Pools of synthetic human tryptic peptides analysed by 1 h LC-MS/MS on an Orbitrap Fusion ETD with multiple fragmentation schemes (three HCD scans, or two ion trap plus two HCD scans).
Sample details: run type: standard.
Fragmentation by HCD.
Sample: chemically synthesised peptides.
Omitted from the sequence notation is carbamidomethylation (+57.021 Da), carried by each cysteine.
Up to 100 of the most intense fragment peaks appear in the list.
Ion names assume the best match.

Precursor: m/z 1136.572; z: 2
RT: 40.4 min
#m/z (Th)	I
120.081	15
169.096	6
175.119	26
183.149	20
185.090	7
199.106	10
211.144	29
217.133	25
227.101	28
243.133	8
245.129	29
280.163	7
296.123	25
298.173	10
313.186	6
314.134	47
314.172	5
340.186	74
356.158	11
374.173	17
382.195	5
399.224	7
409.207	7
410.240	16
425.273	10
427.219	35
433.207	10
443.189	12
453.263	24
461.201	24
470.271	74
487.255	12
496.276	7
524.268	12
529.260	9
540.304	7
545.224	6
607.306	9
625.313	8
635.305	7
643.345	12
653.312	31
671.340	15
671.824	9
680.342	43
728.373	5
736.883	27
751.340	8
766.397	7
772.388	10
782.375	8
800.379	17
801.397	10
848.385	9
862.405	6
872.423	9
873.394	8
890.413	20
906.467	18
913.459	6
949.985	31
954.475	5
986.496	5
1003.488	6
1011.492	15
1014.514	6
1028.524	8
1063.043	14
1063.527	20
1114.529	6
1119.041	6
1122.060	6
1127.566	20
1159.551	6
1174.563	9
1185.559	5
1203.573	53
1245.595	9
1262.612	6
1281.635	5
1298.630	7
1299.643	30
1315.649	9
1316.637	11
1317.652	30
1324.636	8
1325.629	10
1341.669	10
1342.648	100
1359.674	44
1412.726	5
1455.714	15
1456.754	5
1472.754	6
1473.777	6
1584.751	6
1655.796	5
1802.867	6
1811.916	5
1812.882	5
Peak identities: {"120.081": "immonium F", "169.096": "PA internal", "175.119": "y1", "183.149": "PL-CO internal", "185.090": "SP internal", "199.106": "PT internal", "211.144": "PL internal", "217.133": "a2", "227.101": "PE internal", "243.133": "LE internal", "245.129": "b2", "280.163": "SPL-H2O internal", "296.123": "PES-H2O internal", "298.173": "SPL internal", "314.134": "PES internal", "340.186": "PLE internal", "356.158": "b3-H2O", "374.173": "b3", "427.219": "ESPL internal", "433.207": "a4", "443.189": "b4-H2O", "461.201": "b4", "470.271": "y4", "524.268": "PESPL internal", "643.345": "a6", "653.312": "PESPLE internal", "671.340": "b6", "671.824": "y14-NH3++", "680.342": "y14++", "728.373": "y15-NH3++", "736.883": "y15++", "772.388": "a7", "782.375": "b7-H2O", "800.379": "b7", "801.397": "y16++", "906.467": "y18++", "913.459": "b8", "949.985": "y19++", "954.475": "y10-NH3", "1011.492": "y11-NH3", "1014.514": "y20++", "1028.524": "y11", "1063.043": "y21++", "1063.527": "b10-H2O", "1127.566": "parent-H2O++", "1174.563": "y12-NH3", "1245.595": "y13-NH3", "1262.612": "y13", "1341.669": "y14-H2O", "1342.648": "y14-NH3", "1359.674": "y14", "1455.714": "y15-NH3", "1472.754": "y15", "1584.751": "y16-NH3", "1802.867": "b18", "1811.916": "y18"}
Putative IDs: {"FPESPLEIPAYGGGSGSRPPTR": 0.99}
Calculated monoisotopic mass: 2271.1284 Da | Matched intensity: 72% | Bond coverage: 11 of 21